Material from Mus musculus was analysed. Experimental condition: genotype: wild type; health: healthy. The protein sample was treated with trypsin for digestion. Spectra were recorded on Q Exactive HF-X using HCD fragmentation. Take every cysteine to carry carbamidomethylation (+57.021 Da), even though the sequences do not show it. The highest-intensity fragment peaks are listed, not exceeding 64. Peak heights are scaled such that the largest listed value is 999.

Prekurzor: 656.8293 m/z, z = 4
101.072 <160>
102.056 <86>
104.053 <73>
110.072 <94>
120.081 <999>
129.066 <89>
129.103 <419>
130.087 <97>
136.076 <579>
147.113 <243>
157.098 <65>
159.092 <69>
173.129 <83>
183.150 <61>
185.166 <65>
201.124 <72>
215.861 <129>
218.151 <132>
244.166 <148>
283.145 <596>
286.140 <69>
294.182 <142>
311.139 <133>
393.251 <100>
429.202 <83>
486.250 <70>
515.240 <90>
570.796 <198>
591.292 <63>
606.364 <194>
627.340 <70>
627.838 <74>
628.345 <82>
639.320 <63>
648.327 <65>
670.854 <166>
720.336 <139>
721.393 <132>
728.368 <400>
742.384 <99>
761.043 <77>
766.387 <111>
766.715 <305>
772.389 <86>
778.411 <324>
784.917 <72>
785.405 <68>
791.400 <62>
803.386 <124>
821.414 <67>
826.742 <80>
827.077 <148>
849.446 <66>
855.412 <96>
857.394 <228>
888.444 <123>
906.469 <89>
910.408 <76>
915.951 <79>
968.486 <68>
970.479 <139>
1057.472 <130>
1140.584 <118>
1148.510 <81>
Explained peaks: y1 +K (147.113) | y2 +F (294.182) | y3 +V (393.251) | y6 +GGV (606.364) | y7 +N(+0.98) (721.393) | y8 +G (778.411) | y9 +A (849.446) | y10 +G (906.469) | b2 +VG (157.098) | b3 +E (286.140) | b10 (1148.510) | b14^2 (803.386) | b16^2 +LG (888.444) | b24^3 (826.742) | y1-NH3 (130.087) | a2 (129.103) | immonium E (102.056) | immonium F (120.081) | b24^3 iso1 (827.077)
Hits: {"VGELKDDDFEKISELGAGN(+0.98)GGVVFK": "secure"}
Chemical formula: C116H182N28O41; Monoisotopic mass: 2623.3017 Da; Precursor error: -5.2 ppm; Matched intensity: 38%; Cleavages seen: 12 of 24; Protein's organism: Mus musculus; Measured neutral mass: 2623.288 Da; Residues the ladder does not order: V1-G2, L4-E10, K11-E14, G20-V22